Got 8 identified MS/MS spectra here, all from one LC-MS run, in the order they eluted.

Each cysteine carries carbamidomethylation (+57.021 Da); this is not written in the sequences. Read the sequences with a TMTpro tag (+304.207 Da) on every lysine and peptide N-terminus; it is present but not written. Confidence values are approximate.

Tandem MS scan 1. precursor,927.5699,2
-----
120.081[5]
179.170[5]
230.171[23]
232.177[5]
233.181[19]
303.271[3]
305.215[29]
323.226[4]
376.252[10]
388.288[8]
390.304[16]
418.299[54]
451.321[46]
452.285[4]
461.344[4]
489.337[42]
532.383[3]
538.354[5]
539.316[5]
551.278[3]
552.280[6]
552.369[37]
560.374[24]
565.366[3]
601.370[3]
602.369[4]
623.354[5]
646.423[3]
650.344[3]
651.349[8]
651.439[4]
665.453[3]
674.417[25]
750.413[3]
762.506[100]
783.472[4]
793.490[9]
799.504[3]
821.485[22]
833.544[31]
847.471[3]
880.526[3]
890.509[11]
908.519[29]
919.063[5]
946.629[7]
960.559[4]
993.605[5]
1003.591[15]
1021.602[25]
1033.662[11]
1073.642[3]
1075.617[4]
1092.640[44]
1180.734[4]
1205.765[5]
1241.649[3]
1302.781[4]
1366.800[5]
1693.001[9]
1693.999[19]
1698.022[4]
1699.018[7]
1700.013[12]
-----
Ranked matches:
1. LAANFSLAPITK - 99%
Theoretical neutral mass: 1853.1272 Da; Order not fixed by the main ion series: none
Fragment ions:
-----
120.081[5] "imm(F)"
179.170[5] "?"
230.171[23] "?"
232.177[5] "?"
233.181[19] "?"
303.271[3] "?"
305.215[29] "whole tag"
323.226[4] "?"
376.252[10] "?"
388.288[8] "?"
390.304[16] "a1"
418.299[54] "b1"
451.321[46] "y1"
452.285[4] "?"
461.344[4] "a2"
489.337[42] "b2"
532.383[3] "a3"
538.354[5] "?"
539.316[5] "?"
551.278[3] "?"
552.280[6] "?"
552.369[37] "y2"
560.374[24] "b3"
565.366[3] "?"
601.370[3] "?"
602.369[4] "?"
623.354[5] "?"
646.423[3] "a4"
650.344[3] "?"
651.349[8] "?"
651.439[4] "?"
665.453[3] "y3"
674.417[25] "b4"
750.413[3] "?"
762.506[100] "y4"
783.472[4] "?"
793.490[9] "a5"
799.504[3] "?"
821.485[22] "b5"
833.544[31] "y5"
847.471[3] "?"
880.526[3] "a6"
890.509[11] "b6-H2O"
908.519[29] "b6"
919.063[5] "precursor-NH3^2+"
946.629[7] "y6"
960.559[4] "?"
993.605[5] "a7"
1003.591[15] "b7-H2O"
1021.602[25] "b7"
1033.662[11] "y7"
1073.642[3] "?"
1075.617[4] "b8-NH3"
1092.640[44] "b8"
1180.734[4] "y8"
1205.765[5] "?"
1241.649[3] "?"
1302.781[4] "b10"
1366.800[5] "?"
1693.001[9] "?"
1693.999[19] "?"
1698.022[4] "?"
1699.018[7] "?"
1700.013[12] "?"
-----

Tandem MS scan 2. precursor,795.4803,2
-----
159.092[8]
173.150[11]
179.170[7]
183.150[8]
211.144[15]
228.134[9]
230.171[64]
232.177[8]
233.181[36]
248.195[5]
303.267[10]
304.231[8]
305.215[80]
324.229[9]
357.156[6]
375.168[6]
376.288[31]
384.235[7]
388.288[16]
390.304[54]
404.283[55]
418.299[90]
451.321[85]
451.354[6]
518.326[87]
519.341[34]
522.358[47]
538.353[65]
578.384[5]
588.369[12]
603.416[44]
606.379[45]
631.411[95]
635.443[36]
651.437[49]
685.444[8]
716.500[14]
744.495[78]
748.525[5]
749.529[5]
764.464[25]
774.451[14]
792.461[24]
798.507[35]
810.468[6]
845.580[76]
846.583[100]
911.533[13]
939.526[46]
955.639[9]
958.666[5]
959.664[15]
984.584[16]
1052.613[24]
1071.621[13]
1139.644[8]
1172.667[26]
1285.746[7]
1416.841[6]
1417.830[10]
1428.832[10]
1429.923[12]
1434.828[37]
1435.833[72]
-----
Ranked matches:
1. ITSWFLSK - 99%
Theoretical neutral mass: 1588.9474 Da; Order not fixed by the main ion series: none
Fragment ions:
-----
159.092[8] "imm(W)"
173.150[11] "?"
179.170[7] "?"
183.150[8] "?"
211.144[15] "?"
228.134[9] "?"
230.171[64] "?"
232.177[8] "?"
233.181[36] "?"
248.195[5] "?"
303.267[10] "?"
304.231[8] "?"
305.215[80] "whole tag"
324.229[9] "?"
357.156[6] "internal TSW-H2O"
375.168[6] "internal TSW"
376.288[31] "?"
384.235[7] "?"
388.288[16] "?"
390.304[54] "a1"
404.283[55] "?"
418.299[90] "b1"
451.321[85] "y1"
451.354[6] "?"
518.326[87] "?"
519.341[34] "?"
522.358[47] "?"
538.353[65] "y2"
578.384[5] "a3"
588.369[12] "b3-H2O"
603.416[44] "?"
606.379[45] "b3"
631.411[95] "?"
635.443[36] "?"
651.437[49] "y3"
685.444[8] "?"
716.500[14] "?"
744.495[78] "?"
748.525[5] "?"
749.529[5] "?"
764.464[25] "a4"
774.451[14] "b4-H2O"
792.461[24] "b4"
798.507[35] "y4"
810.468[6] "?"
845.580[76] "?"
846.583[100] "?"
911.533[13] "a5"
939.526[46] "b5"
955.639[9] "?"
958.666[5] "?"
959.664[15] "?"
984.584[16] "y5"
1052.613[24] "b6"
1071.621[13] "y6"
1139.644[8] "b7"
1172.667[26] "y7"
1285.746[7] "?"
1416.841[6] "?"
1417.830[10] "?"
1428.832[10] "?"
1429.923[12] "?"
1434.828[37] "?"
1435.833[72] "?"
-----

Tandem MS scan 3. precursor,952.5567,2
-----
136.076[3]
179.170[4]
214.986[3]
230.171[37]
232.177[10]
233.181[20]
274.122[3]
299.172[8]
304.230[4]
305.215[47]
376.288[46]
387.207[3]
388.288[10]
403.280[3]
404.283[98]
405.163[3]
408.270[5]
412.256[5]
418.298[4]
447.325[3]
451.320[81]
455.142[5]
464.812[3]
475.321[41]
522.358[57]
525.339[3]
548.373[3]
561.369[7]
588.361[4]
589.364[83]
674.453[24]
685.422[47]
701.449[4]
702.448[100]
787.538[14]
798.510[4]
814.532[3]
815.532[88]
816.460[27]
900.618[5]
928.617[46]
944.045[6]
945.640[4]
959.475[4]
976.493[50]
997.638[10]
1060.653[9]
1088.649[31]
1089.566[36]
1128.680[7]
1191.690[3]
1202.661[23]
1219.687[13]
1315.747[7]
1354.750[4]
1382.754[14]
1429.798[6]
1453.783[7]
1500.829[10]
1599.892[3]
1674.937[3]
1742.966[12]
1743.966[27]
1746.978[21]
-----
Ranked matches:
1. VANLLLCMYAK - 99%
Theoretical neutral mass: 1903.0920 Da; Order not fixed by the main ion series: none
Fragment ions:
-----
136.076[3] "imm(Y)"
179.170[4] "?"
214.986[3] "?"
230.171[37] "?"
232.177[10] "?"
233.181[20] "?"
274.122[3] "internal LC"
299.172[8] "internal ANL"
304.230[4] "?"
305.215[47] "whole tag"
376.288[46] "a1"
387.207[3] "internal LLC"
388.288[10] "?"
403.280[3] "?"
404.283[98] "b1"
405.163[3] "internal LCM"
408.270[5] "?"
412.256[5] "internal ANLL"
418.298[4] "?"
447.325[3] "a2"
451.320[81] "y1"
455.142[5] "internal CMY"
464.812[3] "?"
475.321[41] "b2"
522.358[57] "y2"
525.339[3] "?"
548.373[3] "?"
561.369[7] "a3"
588.361[4] "?"
589.364[83] "b3"
674.453[24] "a4"
685.422[47] "y3"
701.449[4] "?"
702.448[100] "b4"
787.538[14] "a5"
798.510[4] "b5-NH3"
814.532[3] "?"
815.532[88] "b5"
816.460[27] "y4"
900.618[5] "a6"
928.617[46] "b6"
944.045[6] "precursor-NH3^2+"
945.640[4] "?"
959.475[4] "y5-NH3"
976.493[50] "y5"
997.638[10] "?"
1060.653[9] "a7"
1088.649[31] "b7"
1089.566[36] "?"
1128.680[7] "?"
1191.690[3] "a8"
1202.661[23] "y7"
1219.687[13] "b8"
1315.747[7] "y8"
1354.750[4] "a9"
1382.754[14] "b9"
1429.798[6] "y9"
1453.783[7] "b10"
1500.829[10] "y10"
1599.892[3] "?"
1674.937[3] "?"
1742.966[12] "?"
1743.966[27] "?"
1746.978[21] "?"
-----

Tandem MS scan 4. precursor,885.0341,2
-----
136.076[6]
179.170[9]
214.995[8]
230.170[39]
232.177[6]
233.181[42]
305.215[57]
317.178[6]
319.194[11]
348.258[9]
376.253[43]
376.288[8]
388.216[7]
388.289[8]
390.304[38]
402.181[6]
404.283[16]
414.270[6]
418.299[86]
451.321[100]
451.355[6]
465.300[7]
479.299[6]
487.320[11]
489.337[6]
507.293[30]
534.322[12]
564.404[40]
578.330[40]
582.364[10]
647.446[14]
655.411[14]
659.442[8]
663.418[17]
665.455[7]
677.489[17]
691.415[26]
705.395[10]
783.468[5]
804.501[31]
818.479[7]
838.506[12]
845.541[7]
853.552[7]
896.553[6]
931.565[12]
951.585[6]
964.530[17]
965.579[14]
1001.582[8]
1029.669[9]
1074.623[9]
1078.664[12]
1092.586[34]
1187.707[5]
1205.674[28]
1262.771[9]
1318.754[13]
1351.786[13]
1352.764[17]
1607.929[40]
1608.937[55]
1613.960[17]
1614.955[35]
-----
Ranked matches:
1. LCILCQILK - 90%
Theoretical neutral mass: 1768.0600 Da; Order not fixed by the main ion series: none
Fragment ions:
-----
136.076[6] "?"
179.170[9] "?"
214.995[8] "?"
230.170[39] "?"
232.177[6] "?"
233.181[42] "?"
305.215[57] "whole tag"
317.178[6] "?"
319.194[11] "?"
348.258[9] "?"
376.253[43] "?"
376.288[8] "?"
388.216[7] "?"
388.289[8] "?"
390.304[38] "a1"
402.181[6] "internal LCQ"
404.283[16] "?"
414.270[6] "?"
418.299[86] "b1"
451.321[100] "y1"
451.355[6] "?"
465.300[7] "?"
479.299[6] "?"
487.320[11] "?"
489.337[6] "?"
507.293[30] "?"
534.322[12] "?"
564.404[40] "y2"
578.330[40] "b2"
582.364[10] "?"
647.446[14] "?"
655.411[14] "?"
659.442[8] "?"
663.418[17] "a3"
665.455[7] "?"
677.489[17] "y3"
691.415[26] "b3"
705.395[10] "?"
783.468[5] "?"
804.501[31] "b4"
818.479[7] "?"
838.506[12] "?"
845.541[7] "?"
853.552[7] "?"
896.553[6] "?"
931.565[12] "?"
951.585[6] "?"
964.530[17] "b5"
965.579[14] "y5"
1001.582[8] "?"
1029.669[9] "?"
1074.623[9] "?"
1078.664[12] "y6"
1092.586[34] "b6"
1187.707[5] "?"
1205.674[28] "b7"
1262.771[9] "?"
1318.754[13] "b8"
1351.786[13] "y8"
1352.764[17] "?"
1607.929[40] "?"
1608.937[55] "?"
1613.960[17] "?"
1614.955[35] "?"
-----

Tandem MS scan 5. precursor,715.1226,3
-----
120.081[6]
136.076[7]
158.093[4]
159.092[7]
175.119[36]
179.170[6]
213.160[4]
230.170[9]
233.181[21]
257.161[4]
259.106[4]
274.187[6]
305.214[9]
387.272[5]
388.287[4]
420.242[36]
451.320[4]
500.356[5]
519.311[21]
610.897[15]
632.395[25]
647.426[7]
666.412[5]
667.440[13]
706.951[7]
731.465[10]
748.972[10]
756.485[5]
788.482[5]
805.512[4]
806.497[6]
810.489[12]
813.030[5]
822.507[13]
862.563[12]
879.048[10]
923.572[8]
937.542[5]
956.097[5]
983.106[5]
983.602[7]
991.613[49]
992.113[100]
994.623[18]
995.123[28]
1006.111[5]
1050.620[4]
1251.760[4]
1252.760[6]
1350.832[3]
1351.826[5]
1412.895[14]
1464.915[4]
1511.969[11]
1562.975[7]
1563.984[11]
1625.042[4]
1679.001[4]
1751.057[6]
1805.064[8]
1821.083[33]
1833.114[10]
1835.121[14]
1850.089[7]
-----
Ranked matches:
1. DVIVGKIYFLLVR - 99%
Theoretical neutral mass: 2142.3426 Da; Order not fixed by the main ion series: none
Fragment ions:
-----
120.081[6] "imm(F)"
136.076[7] "imm(Y)"
158.093[4] "y1-NH3"
159.092[7] "?"
175.119[36] "y1"
179.170[6] "?"
213.160[4] "internal VI"
230.170[9] "?"
233.181[21] "?"
257.161[4] "y2-NH3"
259.106[4] "?"
274.187[6] "y2"
305.214[9] "whole tag"
387.272[5] "y3"
388.287[4] "?"
420.242[36] "b1"
451.320[4] "?"
500.356[5] "y4"
519.311[21] "b2"
610.897[15] "b6^2+"
632.395[25] "b3"
647.426[7] "y5"
666.412[5] "?"
667.440[13] "b7^2+"
706.951[7] "y9^2+"
731.465[10] "b4"
748.972[10] "b8^2+"
756.485[5] "y10^2+"
788.482[5] "b5"
805.512[4] "?"
806.497[6] "?"
810.489[12] "y6"
813.030[5] "y11^2+"
822.507[13] "b9^2+"
862.563[12] "y12^2+"
879.048[10] "b10^2+"
923.572[8] "y7"
937.542[5] "?"
956.097[5] "?"
983.106[5] "?"
983.602[7] "?"
991.613[49] "?"
992.113[100] "?"
994.623[18] "?"
995.123[28] "?"
1006.111[5] "?"
1050.620[4] "?"
1251.760[4] "?"
1252.760[6] "?"
1350.832[3] "?"
1351.826[5] "?"
1412.895[14] "y9"
1464.915[4] "?"
1511.969[11] "y10"
1562.975[7] "?"
1563.984[11] "?"
1625.042[4] "y11"
1679.001[4] "?"
1751.057[6] "?"
1805.064[8] "?"
1821.083[33] "?"
1833.114[10] "?"
1835.121[14] "?"
1850.089[7] "?"
-----
Probable second peptide in the scan: LTSTVMLWLQTNK [z=3] - y1 451.320, y3 666.412, b5 806.497, b6 937.542, b7 1050.620

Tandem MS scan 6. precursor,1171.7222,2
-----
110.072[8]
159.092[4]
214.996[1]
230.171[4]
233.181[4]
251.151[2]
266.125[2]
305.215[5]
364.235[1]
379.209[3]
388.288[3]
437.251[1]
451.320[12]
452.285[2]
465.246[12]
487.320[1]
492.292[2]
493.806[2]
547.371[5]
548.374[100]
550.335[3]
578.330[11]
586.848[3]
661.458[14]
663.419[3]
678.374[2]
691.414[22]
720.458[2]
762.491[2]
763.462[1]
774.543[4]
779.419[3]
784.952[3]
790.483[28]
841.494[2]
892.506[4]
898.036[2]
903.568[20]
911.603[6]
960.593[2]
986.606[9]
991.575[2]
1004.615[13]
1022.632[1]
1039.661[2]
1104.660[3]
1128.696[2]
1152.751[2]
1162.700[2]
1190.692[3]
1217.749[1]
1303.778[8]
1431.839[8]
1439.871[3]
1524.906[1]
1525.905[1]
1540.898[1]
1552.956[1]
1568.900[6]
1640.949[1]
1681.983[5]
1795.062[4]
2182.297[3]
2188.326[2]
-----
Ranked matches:
1. CILVITWIQHLIPK - 99%
Theoretical neutral mass: 2341.4205 Da; Order not fixed by the main ion series: none
Fragment ions:
-----
110.072[8] "imm(H)"
159.092[4] "imm(W)"
214.996[1] "?"
230.171[4] "?"
233.181[4] "?"
251.151[2] "internal HL"
266.125[2] "internal QH"
305.215[5] "whole tag"
364.235[1] "internal HLI"
379.209[3] "internal IQH"
388.288[3] "?"
437.251[1] "a1"
451.320[12] "y1"
452.285[2] "?"
465.246[12] "b1"
487.320[1] "?"
492.292[2] "internal IQHL"
493.806[2] "?"
547.371[5] "?"
548.374[100] "y2"
550.335[3] "a2"
578.330[11] "b2"
586.848[3] "?"
661.458[14] "y3"
663.419[3] "a3"
678.374[2] "?"
691.414[22] "b3"
720.458[2] "?"
762.491[2] "a4"
763.462[1] "?"
774.543[4] "y4"
779.419[3] "?"
784.952[3] "b10^2+"
790.483[28] "b4"
841.494[2] "b11^2+"
892.506[4] "?"
898.036[2] "b12^2+"
903.568[20] "b5"
911.603[6] "y5"
960.593[2] "?"
986.606[9] "b6-H2O"
991.575[2] "?"
1004.615[13] "b6"
1022.632[1] "y6-NH3"
1039.661[2] "y6"
1104.660[3] "?"
1128.696[2] "?"
1152.751[2] "y7"
1162.700[2] "a7"
1190.692[3] "b7"
1217.749[1] "?"
1303.778[8] "b8"
1431.839[8] "b9"
1439.871[3] "y9"
1524.906[1] "?"
1525.905[1] "?"
1540.898[1] "a10"
1552.956[1] "y10"
1568.900[6] "b10"
1640.949[1] "?"
1681.983[5] "b11"
1795.062[4] "b12"
2182.297[3] "?"
2188.326[2] "?"
-----

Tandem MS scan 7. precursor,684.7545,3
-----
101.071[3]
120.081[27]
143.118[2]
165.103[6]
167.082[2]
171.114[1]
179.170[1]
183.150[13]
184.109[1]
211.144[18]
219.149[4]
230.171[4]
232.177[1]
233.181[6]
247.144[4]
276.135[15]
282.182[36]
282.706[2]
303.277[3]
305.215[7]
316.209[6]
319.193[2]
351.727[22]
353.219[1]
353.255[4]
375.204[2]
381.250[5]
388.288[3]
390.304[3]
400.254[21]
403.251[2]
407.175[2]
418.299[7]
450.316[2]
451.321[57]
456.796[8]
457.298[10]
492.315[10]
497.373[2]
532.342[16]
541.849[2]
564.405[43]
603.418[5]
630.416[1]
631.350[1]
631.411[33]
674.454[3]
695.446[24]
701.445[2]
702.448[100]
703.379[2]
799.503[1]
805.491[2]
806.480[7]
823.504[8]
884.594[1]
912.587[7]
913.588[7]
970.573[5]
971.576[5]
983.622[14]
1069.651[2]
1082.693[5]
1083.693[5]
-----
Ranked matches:
1. LNVAPLAVFQMLK - 99%
Theoretical neutral mass: 2051.2462 Da; Order not fixed by the main ion series: none
Fragment ions:
-----
101.071[3] "imm(Q)"
120.081[27] "imm(F)"
143.118[2] "internal VA-CO"
165.103[6] "?"
167.082[2] "?"
171.114[1] "internal VA"
179.170[1] "?"
183.150[13] "internal PL-CO"
184.109[1] "?"
211.144[18] "internal PL"
219.149[4] "internal VF-CO"
230.171[4] "?"
232.177[1] "?"
233.181[6] "?"
247.144[4] "internal VF"
276.135[15] "internal FQ"
282.182[36] "internal APL"
282.706[2] "y2^2+"
303.277[3] "?"
305.215[7] "whole tag"
316.209[6] "?"
319.193[2] "?"
351.727[22] "?"
353.219[1] "internal APLA"
353.255[4] "?"
375.204[2] "internal VFQ"
381.250[5] "internal VAPL"
388.288[3] "?"
390.304[3] "a1"
400.254[21] "?"
403.251[2] "?"
407.175[2] "internal FQM"
418.299[7] "b1"
450.316[2] "?"
451.321[57] "y1"
456.796[8] "?"
457.298[10] "?"
492.315[10] "?"
497.373[2] "?"
532.342[16] "b2"
541.849[2] "?"
564.405[43] "y2"
603.418[5] "a3"
630.416[1] "?"
631.350[1] "?"
631.411[33] "b3"
674.454[3] "a4"
695.446[24] "y3"
701.445[2] "?"
702.448[100] "b4"
703.379[2] "?"
799.503[1] "b5"
805.491[2] "y4-H2O"
806.480[7] "y4-NH3"
823.504[8] "y4"
884.594[1] "a6"
912.587[7] "b6"
913.588[7] "b6 isotope"
970.573[5] "y5"
971.576[5] "y5 isotope"
983.622[14] "b7"
1069.651[2] "y6"
1082.693[5] "b8"
1083.693[5] "b8 isotope"
-----

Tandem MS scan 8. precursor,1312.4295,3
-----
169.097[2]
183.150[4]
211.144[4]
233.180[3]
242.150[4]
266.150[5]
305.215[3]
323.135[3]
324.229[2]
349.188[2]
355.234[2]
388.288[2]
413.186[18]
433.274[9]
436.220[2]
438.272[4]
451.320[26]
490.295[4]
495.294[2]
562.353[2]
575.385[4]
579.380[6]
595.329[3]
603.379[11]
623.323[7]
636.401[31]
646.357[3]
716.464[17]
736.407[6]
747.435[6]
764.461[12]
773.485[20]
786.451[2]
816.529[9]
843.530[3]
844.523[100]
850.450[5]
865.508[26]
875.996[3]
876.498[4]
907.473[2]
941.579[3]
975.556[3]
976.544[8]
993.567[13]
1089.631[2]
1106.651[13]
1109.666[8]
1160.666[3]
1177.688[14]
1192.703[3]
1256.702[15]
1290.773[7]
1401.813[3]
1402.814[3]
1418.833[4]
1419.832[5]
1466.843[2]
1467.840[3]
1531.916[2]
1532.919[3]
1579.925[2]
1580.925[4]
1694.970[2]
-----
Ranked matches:
1. QGLLGAPPAM[Oxidation]PLLNGPALSTALLQLALQTQGQK - 99%
Theoretical neutral mass: 3934.2575 Da; Order not fixed by the main ion series: P8-A9, P11-L12, N14-L22
Fragment ions:
-----
169.097[2] "internal AP"
183.150[4] "internal PL-CO"
211.144[4] "internal PL"
233.180[3] "?"
242.150[4] "internal LQ"
266.150[5] "internal APP"
305.215[3] "whole tag"
323.135[3] "?"
324.229[2] "internal PLL"
349.188[2] "?"
355.234[2] "internal LLQ"
388.288[2] "?"
413.186[18] "internal PPAM[Oxidation]"
433.274[9] "b1"
436.220[2] "?"
438.272[4] "internal PLLN"
451.320[26] "y1"
490.295[4] "b2"
495.294[2] "internal PLLNG"
562.353[2] "y2-NH3"
575.385[4] "a3"
579.380[6] "y2"
595.329[3] "?"
603.379[11] "b3"
623.323[7] "internal PPAM[Oxidation]PL"
636.401[31] "y3"
646.357[3] "?"
716.464[17] "b4"
736.407[6] "?"
747.435[6] "y4-NH3"
764.461[12] "y4"
773.485[20] "b5"
786.451[2] "?"
816.529[9] "a6"
843.530[3] "?"
844.523[100] "b6"
850.450[5] "?"
865.508[26] "y5"
875.996[3] "?"
876.498[4] "?"
907.473[2] "?"
941.579[3] "b7"
975.556[3] "y6-H2O"
976.544[8] "y6-NH3"
993.567[13] "y6"
1089.631[2] "y7-NH3"
1106.651[13] "y7"
1109.666[8] "b9"
1160.666[3] "y8-NH3"
1177.688[14] "y8"
1192.703[3] "b10-CH4SO"
1256.702[15] "b10"
1290.773[7] "y9"
1401.813[3] "y10-NH3"
1402.814[3] "y10-NH3 isotope"
1418.833[4] "y10"
1419.832[5] "y10 isotope"
1466.843[2] "b12"
1467.840[3] "b12 isotope"
1531.916[2] "y11"
1532.919[3] "y11 isotope"
1579.925[2] "b13"
1580.925[4] "b13 isotope"
1694.970[2] "?"
-----

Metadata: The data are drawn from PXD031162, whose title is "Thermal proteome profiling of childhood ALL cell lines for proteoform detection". Species sampled: Homo sapiens. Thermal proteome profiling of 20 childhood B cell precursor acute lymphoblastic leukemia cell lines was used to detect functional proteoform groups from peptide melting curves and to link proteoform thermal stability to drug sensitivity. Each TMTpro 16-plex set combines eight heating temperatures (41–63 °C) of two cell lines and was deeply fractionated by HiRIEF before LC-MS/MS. Sample details: material: cells; health: childhood B cell precursor acute lymphoblastic leukemia; extract: soluble protein after heat treatment; fraction: 56. Protein cleavage by trypsin. Mass spectrometer Q Exactive HF, fragmentation HCD.